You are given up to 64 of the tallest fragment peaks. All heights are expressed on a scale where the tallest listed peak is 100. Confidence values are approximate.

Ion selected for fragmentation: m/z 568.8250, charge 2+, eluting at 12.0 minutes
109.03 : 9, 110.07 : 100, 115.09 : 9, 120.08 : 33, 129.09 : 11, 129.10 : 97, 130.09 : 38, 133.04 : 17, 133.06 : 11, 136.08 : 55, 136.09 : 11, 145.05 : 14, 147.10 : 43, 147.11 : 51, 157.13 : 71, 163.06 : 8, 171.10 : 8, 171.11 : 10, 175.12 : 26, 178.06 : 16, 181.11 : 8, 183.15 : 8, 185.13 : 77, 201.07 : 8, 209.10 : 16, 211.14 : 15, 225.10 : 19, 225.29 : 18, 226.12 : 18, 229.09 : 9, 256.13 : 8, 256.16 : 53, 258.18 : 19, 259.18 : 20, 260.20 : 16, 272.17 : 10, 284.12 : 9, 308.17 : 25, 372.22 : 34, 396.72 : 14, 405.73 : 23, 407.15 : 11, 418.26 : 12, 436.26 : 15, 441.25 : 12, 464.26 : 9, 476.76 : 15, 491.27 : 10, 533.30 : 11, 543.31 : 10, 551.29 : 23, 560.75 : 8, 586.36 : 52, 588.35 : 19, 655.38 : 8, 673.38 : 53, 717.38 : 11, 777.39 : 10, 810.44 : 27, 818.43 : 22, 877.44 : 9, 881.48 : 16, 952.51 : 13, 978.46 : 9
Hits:
- ALAAHSPAGTLK [99%]
Explained intensity: 61%; Species: Chlamydomonas reinhardtii
Matched peaks: 147.11 is y1 | 260.20 is y2 | 418.26 is y4 | 586.36 is y6 | 673.38 is y7 | 810.44 is y8 | 405.73 is y8^2 | 881.48 is y9 | 441.25 is y9^2 | 952.51 is y10 | 476.76 is y10^2 | 533.30 is y11^2 | 185.13 is b2 | 256.16 is b3 | 464.26 is b5 | 551.29 is b6 | 877.44 is b10 | 129.10 is y1-H2O | 130.09 is y1-NH3 | 655.38 is y7-H2O | 396.72 is y8-H2O^2 | 157.13 is a2 | 436.26 is a5 | 181.11 is int(AH-CO) | 209.10 is int(AH) | 225.10 is int(HS) | 226.12 is int(PAG) | 256.13 is int(SPA) | 110.07 is immonium H

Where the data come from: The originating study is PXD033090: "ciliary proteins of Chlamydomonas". Species sampled: Chlamydomonas reinhardtii. Sample conditions: strain: 21gr (CC-1690, mt+); genotype: wild type; material: cilia. Enzyme: trypsin. Which instrument and fragmentation? Q Exactive HF and HCD.